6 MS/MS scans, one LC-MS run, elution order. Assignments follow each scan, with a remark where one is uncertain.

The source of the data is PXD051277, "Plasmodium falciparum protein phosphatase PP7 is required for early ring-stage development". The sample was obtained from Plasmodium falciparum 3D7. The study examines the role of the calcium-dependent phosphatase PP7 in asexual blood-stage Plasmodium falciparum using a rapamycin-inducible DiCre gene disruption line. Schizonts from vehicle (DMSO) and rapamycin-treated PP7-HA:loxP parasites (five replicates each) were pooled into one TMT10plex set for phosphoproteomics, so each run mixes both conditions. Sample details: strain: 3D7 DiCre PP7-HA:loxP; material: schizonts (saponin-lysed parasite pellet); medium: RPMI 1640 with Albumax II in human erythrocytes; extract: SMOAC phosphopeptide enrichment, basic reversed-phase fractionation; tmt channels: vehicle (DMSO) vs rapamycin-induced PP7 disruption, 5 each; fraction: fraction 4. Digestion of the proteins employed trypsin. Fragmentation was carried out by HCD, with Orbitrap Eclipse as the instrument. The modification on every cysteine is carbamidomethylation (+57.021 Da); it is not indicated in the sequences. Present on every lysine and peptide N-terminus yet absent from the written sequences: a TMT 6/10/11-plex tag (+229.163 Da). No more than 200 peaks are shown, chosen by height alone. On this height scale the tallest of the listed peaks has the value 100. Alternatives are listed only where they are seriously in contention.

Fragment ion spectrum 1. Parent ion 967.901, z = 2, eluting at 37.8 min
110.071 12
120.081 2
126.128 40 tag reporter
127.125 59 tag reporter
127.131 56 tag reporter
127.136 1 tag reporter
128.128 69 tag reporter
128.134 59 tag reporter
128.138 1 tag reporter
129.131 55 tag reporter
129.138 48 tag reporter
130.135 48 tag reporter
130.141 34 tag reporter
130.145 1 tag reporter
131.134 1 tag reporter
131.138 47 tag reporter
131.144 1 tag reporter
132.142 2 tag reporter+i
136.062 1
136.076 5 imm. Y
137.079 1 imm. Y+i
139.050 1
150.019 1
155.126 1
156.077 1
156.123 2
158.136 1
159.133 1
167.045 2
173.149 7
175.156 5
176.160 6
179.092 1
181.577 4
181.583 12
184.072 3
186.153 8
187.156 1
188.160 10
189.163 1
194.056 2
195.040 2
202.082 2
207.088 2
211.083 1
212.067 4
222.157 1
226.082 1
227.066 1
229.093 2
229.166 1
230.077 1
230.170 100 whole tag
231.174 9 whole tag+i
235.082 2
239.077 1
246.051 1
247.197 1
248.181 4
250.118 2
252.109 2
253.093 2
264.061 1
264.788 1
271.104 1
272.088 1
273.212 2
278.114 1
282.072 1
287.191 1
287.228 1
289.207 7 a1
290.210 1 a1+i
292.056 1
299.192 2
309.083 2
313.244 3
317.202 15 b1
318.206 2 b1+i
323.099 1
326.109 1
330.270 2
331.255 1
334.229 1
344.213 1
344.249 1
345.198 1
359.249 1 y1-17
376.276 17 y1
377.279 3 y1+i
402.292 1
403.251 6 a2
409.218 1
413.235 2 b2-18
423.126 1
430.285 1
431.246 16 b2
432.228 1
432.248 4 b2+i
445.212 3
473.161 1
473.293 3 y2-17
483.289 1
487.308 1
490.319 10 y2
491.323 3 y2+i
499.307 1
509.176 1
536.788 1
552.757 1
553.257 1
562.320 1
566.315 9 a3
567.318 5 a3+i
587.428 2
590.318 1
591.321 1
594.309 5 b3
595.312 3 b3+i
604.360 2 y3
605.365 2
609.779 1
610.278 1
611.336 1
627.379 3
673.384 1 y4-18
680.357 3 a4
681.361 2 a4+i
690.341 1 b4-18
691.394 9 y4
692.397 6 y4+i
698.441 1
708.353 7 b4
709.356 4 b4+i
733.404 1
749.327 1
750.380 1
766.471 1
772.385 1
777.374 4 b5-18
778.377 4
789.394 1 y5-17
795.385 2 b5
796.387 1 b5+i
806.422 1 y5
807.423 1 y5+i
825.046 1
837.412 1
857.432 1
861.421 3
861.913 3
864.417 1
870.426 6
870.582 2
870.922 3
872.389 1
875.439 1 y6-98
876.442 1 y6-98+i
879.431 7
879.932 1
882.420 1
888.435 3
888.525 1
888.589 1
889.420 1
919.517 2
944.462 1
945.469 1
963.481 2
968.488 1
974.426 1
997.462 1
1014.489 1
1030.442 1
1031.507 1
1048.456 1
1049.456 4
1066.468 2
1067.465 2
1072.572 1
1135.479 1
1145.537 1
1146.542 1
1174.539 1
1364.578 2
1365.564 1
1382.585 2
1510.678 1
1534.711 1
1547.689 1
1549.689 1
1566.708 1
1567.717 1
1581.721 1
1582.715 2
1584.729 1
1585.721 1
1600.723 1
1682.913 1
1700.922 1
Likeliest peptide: SNYNSS[+79.9663]S[+79.9663]DSNNK
How sure: 90%
Could also be: SNYNS[+79.9663]SS[+79.9663]DSNNK (confidence 5%)
Chemical formula: C66[13C]8H119N19[15N]2O35P2
Protein's organism: Plasmodium falciparum
Precursor neutral mass: 1933.787 Da

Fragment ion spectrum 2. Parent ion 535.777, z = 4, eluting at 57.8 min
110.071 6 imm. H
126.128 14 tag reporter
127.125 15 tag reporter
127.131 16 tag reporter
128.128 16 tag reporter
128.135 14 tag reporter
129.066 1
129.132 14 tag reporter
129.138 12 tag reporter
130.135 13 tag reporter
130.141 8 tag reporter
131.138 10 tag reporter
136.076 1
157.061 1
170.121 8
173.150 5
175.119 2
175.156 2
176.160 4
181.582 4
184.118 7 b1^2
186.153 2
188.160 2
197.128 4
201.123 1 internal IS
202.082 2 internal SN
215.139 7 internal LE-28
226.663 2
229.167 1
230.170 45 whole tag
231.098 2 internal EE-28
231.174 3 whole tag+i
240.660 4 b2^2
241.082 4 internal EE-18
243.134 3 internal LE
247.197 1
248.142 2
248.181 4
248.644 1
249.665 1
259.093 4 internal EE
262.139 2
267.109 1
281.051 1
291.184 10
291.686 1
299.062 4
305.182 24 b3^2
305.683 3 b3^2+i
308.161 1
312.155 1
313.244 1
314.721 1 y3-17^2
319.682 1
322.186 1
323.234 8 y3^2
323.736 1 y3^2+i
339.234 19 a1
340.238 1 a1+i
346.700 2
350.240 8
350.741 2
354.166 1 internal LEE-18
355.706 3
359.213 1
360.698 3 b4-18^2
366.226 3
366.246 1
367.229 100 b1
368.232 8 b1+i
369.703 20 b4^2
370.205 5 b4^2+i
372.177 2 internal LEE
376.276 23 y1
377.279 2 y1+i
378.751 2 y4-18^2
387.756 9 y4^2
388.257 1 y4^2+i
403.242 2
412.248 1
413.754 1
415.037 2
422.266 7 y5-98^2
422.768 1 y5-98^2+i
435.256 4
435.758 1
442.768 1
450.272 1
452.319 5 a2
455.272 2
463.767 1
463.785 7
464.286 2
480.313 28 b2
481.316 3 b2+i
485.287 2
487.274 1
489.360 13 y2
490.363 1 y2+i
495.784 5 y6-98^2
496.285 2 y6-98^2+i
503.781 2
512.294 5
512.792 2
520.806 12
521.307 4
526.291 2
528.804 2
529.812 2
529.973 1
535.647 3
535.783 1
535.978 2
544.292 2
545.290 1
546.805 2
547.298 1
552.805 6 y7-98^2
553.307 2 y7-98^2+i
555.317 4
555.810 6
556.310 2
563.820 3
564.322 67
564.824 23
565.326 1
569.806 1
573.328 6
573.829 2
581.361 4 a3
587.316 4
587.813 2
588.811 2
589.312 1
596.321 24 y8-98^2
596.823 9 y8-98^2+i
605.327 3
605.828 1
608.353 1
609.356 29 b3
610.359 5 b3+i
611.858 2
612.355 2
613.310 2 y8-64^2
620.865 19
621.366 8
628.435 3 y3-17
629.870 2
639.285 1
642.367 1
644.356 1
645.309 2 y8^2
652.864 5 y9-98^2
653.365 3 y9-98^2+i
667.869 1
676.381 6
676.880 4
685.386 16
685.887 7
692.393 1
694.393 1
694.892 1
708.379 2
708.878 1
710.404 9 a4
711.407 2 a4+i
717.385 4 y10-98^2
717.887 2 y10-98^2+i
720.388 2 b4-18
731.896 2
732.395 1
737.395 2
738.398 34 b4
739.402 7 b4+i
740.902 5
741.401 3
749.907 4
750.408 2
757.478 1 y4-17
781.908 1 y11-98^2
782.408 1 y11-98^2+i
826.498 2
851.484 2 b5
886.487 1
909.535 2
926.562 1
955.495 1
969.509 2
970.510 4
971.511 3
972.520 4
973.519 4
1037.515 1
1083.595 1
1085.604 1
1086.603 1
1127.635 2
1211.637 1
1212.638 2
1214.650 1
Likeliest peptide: HLEEISNM[+15.9949]S[+79.9663]ERIK
How sure: 99%
Could also be: n/a
Chemical formula: C82[13C]8H153N22[15N]2O31PS
Protein's organism: Plasmodium falciparum
Precursor neutral mass: 2139.079 Da

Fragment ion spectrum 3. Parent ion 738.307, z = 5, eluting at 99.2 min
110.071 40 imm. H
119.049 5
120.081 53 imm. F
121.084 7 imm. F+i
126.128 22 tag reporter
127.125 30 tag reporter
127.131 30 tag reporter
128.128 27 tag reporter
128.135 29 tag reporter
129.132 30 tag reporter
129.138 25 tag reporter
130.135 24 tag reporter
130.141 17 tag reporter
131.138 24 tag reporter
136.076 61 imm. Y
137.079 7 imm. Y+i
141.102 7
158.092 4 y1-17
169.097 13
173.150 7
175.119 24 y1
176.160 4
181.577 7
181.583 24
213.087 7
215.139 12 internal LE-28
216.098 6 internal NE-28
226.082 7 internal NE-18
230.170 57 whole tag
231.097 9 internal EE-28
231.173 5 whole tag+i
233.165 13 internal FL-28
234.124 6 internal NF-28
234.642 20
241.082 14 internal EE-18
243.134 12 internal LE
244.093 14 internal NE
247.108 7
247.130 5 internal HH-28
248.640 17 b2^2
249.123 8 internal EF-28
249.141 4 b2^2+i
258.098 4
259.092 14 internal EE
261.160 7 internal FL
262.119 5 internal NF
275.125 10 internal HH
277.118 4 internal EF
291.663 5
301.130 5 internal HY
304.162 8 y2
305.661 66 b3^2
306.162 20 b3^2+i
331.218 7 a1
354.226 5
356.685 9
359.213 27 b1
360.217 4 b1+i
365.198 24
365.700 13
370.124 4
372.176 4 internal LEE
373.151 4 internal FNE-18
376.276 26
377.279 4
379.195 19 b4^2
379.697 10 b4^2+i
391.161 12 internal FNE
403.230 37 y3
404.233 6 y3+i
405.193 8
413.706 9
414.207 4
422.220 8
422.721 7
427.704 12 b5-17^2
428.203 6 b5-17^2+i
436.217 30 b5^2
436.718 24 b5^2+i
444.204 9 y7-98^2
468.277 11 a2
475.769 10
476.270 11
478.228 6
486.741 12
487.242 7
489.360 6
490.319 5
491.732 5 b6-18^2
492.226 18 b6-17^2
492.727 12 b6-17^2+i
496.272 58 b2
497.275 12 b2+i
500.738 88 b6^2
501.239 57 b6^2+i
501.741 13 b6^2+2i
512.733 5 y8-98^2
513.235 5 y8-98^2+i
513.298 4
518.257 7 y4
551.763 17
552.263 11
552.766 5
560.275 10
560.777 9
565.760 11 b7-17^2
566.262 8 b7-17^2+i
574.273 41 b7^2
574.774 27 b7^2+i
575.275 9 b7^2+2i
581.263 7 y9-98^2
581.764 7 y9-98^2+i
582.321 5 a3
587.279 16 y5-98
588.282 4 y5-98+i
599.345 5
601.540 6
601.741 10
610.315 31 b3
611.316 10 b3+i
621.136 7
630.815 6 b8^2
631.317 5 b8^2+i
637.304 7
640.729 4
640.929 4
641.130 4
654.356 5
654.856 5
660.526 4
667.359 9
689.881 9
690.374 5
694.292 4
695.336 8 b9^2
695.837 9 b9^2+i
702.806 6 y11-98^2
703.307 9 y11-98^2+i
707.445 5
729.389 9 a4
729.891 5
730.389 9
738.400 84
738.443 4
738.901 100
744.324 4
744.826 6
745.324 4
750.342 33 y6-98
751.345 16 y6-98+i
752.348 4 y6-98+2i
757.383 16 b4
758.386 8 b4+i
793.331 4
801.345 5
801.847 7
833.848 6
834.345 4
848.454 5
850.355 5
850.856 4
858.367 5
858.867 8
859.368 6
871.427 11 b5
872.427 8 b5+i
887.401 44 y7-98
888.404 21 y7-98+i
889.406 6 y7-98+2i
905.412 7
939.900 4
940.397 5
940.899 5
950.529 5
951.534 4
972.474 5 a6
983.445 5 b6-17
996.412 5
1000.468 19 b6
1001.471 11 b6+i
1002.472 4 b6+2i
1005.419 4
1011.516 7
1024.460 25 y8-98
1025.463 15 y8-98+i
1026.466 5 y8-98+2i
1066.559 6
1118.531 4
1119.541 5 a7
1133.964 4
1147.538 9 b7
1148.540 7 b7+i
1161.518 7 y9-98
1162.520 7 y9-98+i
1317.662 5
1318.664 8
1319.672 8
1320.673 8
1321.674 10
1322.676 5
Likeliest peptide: EHNFNEFLEEEYNNM[+15.9949]NEHHHYS[+79.9663]DVER
How sure: 99%
Could also be: n/a
Chemical formula: C152[13C]4H217N43[15N]O57PS
Protein's organism: Plasmodium falciparum
Precursor neutral mass: 3686.499 Da

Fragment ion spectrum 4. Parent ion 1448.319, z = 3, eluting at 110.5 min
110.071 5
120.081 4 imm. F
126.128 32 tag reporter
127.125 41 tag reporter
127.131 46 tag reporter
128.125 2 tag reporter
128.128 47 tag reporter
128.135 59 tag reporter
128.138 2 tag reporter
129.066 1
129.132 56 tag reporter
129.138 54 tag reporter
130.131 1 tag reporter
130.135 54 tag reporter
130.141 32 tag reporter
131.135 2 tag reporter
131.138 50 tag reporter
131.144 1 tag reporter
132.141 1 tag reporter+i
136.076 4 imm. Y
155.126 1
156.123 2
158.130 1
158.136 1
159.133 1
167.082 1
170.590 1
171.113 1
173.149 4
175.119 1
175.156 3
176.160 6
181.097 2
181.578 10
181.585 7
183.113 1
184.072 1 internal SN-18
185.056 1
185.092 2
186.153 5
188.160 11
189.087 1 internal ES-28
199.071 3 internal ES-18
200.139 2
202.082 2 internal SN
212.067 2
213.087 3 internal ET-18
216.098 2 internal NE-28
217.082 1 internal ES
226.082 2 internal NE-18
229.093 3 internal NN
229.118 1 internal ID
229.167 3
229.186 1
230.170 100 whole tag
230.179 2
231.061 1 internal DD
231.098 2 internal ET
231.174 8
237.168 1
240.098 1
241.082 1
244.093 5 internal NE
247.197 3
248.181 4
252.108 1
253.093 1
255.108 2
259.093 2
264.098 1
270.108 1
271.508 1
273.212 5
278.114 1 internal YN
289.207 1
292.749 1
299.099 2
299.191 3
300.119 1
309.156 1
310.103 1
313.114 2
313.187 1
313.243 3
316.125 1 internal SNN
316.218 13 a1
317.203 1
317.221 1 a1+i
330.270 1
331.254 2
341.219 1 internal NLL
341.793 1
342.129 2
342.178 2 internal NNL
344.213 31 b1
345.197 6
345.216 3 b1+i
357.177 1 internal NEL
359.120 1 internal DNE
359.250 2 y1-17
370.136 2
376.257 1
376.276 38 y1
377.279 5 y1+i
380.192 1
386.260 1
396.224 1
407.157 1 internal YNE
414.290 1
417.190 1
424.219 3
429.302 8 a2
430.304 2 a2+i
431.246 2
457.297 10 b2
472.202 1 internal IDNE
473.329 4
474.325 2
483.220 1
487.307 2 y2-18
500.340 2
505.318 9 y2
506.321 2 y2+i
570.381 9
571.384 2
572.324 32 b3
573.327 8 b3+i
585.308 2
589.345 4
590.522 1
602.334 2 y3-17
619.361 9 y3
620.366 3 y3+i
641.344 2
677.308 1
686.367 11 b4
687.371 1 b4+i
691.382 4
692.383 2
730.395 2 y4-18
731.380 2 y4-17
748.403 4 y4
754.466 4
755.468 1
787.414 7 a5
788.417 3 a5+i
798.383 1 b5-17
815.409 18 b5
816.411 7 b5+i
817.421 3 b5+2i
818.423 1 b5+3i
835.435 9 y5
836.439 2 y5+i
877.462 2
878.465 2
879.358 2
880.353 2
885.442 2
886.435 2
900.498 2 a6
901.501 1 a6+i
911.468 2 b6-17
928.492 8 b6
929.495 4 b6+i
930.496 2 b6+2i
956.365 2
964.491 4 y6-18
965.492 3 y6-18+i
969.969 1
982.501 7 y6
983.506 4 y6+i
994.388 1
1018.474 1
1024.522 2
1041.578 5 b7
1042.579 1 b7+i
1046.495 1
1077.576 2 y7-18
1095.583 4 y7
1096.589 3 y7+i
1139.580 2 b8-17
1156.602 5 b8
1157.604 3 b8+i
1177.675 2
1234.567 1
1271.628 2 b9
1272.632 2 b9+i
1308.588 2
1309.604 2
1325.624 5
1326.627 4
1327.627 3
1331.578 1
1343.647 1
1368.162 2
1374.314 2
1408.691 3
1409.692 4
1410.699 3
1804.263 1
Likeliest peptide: NIDNELIDDRYNESNNNCSETS[+79.9663]NNLLFSENEK
How sure: 35%
Could also be: NIDNELIDDRYNESNNNCS[+79.9663]ETSNNLLFSENEK (confidence 25%); NIDNELIDDRYNESNNNCSET[+79.9663]SNNLLFSENEK (confidence 20%); NIDNELIDDRYNES[+79.9663]NNNCSETSNNLLFSENEK (confidence 10%)
Protein's organism: Plasmodium falciparum
Precursor neutral mass: 4341.935 Da

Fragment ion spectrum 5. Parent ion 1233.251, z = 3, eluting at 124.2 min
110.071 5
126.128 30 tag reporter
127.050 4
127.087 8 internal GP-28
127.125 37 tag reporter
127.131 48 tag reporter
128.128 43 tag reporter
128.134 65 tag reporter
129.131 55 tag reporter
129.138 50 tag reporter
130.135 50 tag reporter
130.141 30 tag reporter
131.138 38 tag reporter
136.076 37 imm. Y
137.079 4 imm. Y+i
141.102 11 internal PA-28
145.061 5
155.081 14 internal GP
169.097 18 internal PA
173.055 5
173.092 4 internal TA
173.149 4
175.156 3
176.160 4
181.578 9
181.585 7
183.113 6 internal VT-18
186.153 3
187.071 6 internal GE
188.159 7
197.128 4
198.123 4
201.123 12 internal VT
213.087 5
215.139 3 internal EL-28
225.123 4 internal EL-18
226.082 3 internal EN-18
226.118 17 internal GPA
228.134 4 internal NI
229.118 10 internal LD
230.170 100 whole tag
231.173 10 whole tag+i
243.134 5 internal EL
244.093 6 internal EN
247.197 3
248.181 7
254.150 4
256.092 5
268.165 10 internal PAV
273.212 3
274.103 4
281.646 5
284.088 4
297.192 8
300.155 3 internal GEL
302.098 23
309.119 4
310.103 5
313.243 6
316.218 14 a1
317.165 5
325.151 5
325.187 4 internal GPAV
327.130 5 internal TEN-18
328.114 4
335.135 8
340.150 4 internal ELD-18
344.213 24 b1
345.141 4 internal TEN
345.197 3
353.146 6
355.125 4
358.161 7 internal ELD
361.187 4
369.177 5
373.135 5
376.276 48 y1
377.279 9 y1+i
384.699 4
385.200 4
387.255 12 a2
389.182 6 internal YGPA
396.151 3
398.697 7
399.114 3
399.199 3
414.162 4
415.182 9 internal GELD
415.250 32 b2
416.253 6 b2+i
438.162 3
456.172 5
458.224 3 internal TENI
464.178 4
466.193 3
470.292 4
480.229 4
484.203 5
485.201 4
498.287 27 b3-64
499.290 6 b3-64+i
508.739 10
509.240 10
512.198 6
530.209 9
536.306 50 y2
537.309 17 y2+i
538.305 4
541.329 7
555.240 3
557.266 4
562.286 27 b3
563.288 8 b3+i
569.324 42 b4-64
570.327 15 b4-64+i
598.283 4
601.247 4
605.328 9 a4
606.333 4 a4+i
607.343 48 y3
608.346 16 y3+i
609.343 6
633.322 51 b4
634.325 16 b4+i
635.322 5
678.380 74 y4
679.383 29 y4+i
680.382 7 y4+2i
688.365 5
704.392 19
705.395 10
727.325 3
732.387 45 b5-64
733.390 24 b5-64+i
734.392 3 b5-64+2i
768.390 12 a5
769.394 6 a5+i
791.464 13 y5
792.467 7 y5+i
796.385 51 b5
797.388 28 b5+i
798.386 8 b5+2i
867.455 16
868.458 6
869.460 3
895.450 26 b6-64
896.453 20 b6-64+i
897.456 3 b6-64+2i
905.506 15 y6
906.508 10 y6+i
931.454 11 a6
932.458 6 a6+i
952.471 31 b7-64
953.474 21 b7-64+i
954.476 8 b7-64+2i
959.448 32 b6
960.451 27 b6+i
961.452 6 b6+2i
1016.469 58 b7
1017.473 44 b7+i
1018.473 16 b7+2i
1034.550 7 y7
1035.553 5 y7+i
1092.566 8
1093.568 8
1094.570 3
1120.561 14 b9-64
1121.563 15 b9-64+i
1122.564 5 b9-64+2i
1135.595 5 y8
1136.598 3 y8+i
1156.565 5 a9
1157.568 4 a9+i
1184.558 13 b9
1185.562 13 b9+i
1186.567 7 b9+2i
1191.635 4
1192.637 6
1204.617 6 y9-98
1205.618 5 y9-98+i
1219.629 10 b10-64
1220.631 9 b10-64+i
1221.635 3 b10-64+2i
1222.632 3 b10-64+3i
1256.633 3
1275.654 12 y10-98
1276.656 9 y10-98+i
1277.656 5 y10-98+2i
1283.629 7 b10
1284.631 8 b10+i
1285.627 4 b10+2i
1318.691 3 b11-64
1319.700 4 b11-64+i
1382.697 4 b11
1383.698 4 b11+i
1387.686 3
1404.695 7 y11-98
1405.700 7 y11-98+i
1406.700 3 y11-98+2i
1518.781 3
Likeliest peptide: NAM[+15.9949]AYYGPAVVTANGELDIEAS[+79.9663]TENIAACK
How sure: 90%
Could also be: n/a
Chemical formula: C150[13C]8H252N37[15N]2O56PS2
Protein's organism: Plasmodium falciparum
Precursor neutral mass: 3696.731 Da

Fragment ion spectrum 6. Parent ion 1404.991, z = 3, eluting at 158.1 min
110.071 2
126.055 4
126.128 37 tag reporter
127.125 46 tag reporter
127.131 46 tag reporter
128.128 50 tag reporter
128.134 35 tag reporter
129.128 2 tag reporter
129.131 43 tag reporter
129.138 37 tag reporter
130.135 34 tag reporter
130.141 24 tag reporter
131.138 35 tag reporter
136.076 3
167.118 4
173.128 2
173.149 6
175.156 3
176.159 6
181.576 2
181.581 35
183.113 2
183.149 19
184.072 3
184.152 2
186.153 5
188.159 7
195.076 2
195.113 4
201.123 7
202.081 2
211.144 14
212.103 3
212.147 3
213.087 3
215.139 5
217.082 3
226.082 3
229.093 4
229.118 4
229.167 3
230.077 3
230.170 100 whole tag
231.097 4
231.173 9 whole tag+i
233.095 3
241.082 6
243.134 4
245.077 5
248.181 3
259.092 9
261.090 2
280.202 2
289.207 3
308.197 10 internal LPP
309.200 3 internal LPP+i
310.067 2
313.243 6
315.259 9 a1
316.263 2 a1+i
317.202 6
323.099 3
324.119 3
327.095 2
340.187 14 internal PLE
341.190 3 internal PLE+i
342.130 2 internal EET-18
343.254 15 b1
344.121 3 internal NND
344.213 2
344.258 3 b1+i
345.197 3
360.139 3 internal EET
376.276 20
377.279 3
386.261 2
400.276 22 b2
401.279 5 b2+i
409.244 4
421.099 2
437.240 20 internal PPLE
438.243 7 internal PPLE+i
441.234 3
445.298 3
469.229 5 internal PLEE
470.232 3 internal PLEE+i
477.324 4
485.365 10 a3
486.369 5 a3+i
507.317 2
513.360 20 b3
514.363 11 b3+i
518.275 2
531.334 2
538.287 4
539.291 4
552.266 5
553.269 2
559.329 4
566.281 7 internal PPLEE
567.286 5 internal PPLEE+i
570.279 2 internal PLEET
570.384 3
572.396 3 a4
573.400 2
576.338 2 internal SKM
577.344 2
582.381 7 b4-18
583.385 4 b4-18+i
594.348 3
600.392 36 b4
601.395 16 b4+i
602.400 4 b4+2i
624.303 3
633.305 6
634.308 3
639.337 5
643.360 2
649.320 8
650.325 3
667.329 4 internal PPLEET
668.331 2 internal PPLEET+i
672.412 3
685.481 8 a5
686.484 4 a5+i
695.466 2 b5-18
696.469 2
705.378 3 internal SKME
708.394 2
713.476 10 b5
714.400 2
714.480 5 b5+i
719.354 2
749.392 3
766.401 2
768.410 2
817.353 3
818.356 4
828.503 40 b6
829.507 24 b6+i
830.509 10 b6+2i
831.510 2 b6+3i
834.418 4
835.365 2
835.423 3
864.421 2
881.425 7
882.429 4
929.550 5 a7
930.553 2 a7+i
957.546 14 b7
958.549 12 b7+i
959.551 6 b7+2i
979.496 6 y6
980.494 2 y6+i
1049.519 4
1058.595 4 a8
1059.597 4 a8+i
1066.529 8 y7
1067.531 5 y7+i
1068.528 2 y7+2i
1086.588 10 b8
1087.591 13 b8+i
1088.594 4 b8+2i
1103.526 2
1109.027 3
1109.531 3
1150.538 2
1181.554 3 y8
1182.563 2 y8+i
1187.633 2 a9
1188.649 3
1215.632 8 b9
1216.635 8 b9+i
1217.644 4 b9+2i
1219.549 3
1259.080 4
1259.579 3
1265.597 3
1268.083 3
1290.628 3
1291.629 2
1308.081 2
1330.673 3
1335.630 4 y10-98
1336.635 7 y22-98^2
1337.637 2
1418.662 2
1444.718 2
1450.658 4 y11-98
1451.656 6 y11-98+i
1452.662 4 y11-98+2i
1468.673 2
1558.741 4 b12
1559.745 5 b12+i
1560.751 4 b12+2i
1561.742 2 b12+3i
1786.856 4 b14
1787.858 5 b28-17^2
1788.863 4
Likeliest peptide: LGLSIDEEENNDIDLPPLEETVDAT[+79.9663]DSKMEEVD
How sure: 95%
Could also be: n/a
Chemical formula: C169[13C]8H285N38[15N]2O73PS
Protein's organism: Plasmodium falciparum
Precursor neutral mass: 4211.951 Da